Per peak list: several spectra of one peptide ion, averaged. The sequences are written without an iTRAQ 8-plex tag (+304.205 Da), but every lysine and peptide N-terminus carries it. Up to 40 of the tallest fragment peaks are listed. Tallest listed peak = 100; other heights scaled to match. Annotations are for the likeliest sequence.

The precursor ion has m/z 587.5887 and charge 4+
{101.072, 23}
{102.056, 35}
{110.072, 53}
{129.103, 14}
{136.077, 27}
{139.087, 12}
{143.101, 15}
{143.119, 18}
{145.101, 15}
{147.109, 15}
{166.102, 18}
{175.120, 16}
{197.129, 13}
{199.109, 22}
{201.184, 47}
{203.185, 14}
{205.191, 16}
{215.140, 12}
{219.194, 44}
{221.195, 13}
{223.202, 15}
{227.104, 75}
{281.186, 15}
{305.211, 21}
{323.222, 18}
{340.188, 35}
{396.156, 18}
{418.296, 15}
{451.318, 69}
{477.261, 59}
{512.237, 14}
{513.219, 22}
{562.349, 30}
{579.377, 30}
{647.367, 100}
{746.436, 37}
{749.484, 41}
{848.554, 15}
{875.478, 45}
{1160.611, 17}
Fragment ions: [(101.072, "immonium Q"), (102.056, "immonium E"), (305.211, "intact tag"), (340.188, "internal PEL"), (451.318, "y1"), (477.261, "b2"), (562.349, "a3"), (579.377, "y2"), (647.367, "b4"), (746.436, "b5"), (749.484, "y4"), (848.554, "y5"), (875.478, "b6"), (1160.611, "b9")]
Possible peptides:
1) GDLGVEIGDPELVGIQK | firm
Share of listed intensity explained: 49% | Protein: Pyruvate kinase II (pykA, P21599) | Taxon: Escherichia coli | Stretches of unproven order: G1-D2, L3-G4, I7-D9, P10-L12, G14-I15

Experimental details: Taxon: Escherichia coli. Precursor fragmentation: HCD.